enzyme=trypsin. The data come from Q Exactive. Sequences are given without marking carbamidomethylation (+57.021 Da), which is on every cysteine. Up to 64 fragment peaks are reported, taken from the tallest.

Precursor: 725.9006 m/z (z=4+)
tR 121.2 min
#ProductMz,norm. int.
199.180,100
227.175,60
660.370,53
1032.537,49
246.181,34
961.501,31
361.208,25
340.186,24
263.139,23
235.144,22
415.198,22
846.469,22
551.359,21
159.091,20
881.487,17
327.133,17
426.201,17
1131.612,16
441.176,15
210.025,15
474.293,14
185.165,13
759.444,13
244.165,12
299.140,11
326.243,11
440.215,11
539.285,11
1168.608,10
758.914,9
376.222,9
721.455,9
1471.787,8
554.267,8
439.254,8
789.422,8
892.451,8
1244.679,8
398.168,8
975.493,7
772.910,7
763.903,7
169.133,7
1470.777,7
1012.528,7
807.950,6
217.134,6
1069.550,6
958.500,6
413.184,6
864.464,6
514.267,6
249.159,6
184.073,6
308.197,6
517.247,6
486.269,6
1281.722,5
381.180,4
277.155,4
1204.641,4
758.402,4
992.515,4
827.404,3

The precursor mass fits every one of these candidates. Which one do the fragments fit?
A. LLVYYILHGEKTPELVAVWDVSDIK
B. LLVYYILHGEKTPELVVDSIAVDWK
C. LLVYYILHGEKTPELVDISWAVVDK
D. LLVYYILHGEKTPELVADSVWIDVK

Best fit: D
Matches (b and y ions) = 7 for A, 6 for B, 7 for C and 13 for D.

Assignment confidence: firm
Fragment matches: a2 (199.180); b2 (227.175); y5 (660.370); y9 (1032.537); y2 (246.181); y8 (961.501); y3 (361.208); internal PEL (340.186); internal VY (263.139); internal VY-CO (235.144); internal WID (415.198); y7 (846.469); Imm-W (159.091); internal YY (327.133); internal VYY (426.201); y10 (1131.612); y4 (474.293); y6 (759.444); internal YY-CO (299.140); b3 (326.243); internal YYI (440.215); internal LVYY (539.285); internal LVY (376.222); y13 isotope (1471.787); internal PELV (439.254); y11 (1244.679); y13 (1470.777); internal VWID (514.267); internal YI-CO (249.159); internal SVWI (486.269); internal YI (277.155)